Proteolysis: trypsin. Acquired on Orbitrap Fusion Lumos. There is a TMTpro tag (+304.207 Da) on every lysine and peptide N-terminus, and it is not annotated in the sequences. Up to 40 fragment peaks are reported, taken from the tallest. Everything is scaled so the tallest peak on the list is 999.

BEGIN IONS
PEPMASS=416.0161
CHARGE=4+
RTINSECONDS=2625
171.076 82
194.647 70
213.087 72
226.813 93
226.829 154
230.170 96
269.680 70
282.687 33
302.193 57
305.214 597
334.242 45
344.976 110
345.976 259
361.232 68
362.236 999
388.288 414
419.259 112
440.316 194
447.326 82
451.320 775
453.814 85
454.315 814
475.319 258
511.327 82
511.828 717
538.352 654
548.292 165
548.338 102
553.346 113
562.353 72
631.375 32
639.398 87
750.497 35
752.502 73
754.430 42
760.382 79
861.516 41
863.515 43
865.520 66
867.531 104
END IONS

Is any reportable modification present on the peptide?
No, nothing to report.

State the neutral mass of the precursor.
1660.035 Da, calculated as (m/z − 1.00728) × 4.

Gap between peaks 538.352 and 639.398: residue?
Observed 101.046, residue mass 101.048, matched to threonine (T).

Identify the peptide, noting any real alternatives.
GLKDTSK (99%)

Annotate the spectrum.
mz,ion
269.680,y2++
305.214,intact tag
334.242,a1
362.236,b1
447.326,a2
451.320,y1
454.315,b3++
475.319,b2
511.828,b4++
538.352,y2
548.338,internal KD
553.346,b5-H2O++
562.353,b5++
639.398,y3
754.430,y4

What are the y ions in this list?
y1, y2, y3 and y4.

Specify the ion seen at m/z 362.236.
At m/z 362.236 the ion is b1, which denotes the first residue (G), charge 1+.